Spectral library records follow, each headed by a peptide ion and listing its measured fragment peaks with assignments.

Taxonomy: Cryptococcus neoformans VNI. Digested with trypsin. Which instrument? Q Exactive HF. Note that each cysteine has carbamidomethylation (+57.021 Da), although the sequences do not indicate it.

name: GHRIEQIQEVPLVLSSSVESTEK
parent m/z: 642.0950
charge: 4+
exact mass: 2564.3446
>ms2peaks
(60.045 10.3%) <immonium S>
(70.066 20.2%) <immonium P>
(72.081 69.8%) <immonium V>
(86.097 100.0%) <immonium L/I>
(101.071 12.2%) <immonium Q>
(120.081 21.0%)
(129.066 7.1%)
(129.102 22.4%) <y1-H2O>
(133.061 10.2%)
(136.076 6.7%)
(147.113 6.1%) <y1>
(173.128 3.7%) <int LS-CO>
(175.071 4.3%) <int SS>
(183.149 5.9%) <int PL-CO>
(185.165 4.5%) <int LV-CO>
(201.123 6.0%) <int LS>
(211.144 10.2%) <int PL>
(213.159 4.1%) <int LV>
(216.097 3.5%)
(220.093 10.7%)
(242.186 16.1%)
(256.165 3.3%)
(310.212 10.4%) <int VPL>
(323.244 3.8%)
(341.254 11.7%)
(367.160 6.2%)
(464.235 6.1%) <y4>
(481.761 3.0%) <b8++>
(536.295 4.3%) <int HRIE>
(546.282 11.7%) <b9++>
(566.256 3.4%)
(593.275 8.8%) <y5>
(595.816 21.4%) <b10++>
(644.341 6.2%) <b11++>
(674.334 3.9%) <y6-H2O>
(692.345 5.4%) <y6>
(700.884 11.5%) <b12++>
(750.419 6.5%) <b13++>
(750.919 7.3%) <b13++ isotope>
(779.380 4.1%) <y7>
END
Probability: 99%

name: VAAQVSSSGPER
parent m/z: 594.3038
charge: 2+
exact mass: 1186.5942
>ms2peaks
(72.081 40.7%) <immonium V>
(89.072 5.6%)
(101.071 19.0%) <immonium Q>
(129.102 7.4%)
(143.082 7.7%) <int AA>
(143.118 35.3%) <a2>
(167.093 10.5%)
(171.113 100.0%) <b2>
(175.119 12.9%) <y1>
(178.061 11.1%)
(183.077 8.1%)
(195.088 43.0%)
(197.129 7.6%)
(200.103 66.4%) <int AQ>
(228.135 5.7%) <int QV>
(232.140 5.6%)
(242.149 28.4%) <b3>
(259.177 19.8%)
(264.109 6.1%)
(271.140 23.3%) <int AAQ>
(299.171 17.8%) <int AQV>
(342.214 10.2%) <a4>
(355.070 10.1%)
(356.071 10.6%)
(370.208 79.0%) <b4>
(381.213 7.1%)
(401.214 13.1%) <y3>
(424.255 10.5%)
(441.282 13.7%) <a5>
(452.249 5.4%) <b5-NH3>
(458.235 29.9%) <y4>
(464.728 7.6%) <y9-H2O++>
(469.277 31.3%) <b5>
(473.732 6.8%) <y9++>
(509.253 14.1%) <y10++>
(545.266 21.1%) <y5>
(632.300 27.5%) <y6>
(714.352 6.7%)
(719.331 84.2%) <y7>
(818.397 22.8%) <y8>
END
Probability: 99%